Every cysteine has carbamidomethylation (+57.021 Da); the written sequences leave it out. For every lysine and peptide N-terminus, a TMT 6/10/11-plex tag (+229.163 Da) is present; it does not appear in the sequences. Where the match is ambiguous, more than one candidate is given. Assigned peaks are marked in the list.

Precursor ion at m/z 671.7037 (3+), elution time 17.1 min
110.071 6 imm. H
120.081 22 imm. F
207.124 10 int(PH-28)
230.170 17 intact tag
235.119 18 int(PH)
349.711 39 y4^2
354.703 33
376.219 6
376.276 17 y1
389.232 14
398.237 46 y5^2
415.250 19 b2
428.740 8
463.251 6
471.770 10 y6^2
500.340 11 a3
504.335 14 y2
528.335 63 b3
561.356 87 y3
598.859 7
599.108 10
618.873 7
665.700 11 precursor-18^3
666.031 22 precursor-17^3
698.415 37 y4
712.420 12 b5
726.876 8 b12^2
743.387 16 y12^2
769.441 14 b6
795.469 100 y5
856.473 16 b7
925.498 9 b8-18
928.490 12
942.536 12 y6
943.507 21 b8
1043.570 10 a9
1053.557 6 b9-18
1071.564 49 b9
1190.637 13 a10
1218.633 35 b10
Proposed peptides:
1) GQLPSGSSQFPHGQK	99%
PTMs: only the fixed ones | Calculated mass: 2012.0845 Da | Precursor mass error: +2.4 ppm | Matched intensity: 88% | Cleavages seen: 12 of 14 | Organism: Homo sapiens

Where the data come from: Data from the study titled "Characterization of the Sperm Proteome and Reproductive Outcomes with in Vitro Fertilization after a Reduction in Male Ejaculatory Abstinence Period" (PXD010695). The sample was prepared from Homo sapiens. Conditions of this sample: material: sperm from semen; clinical group: normal. The digestion used trypsin. Note that the data were acquired on Orbitrap Fusion with HCD fragmentation.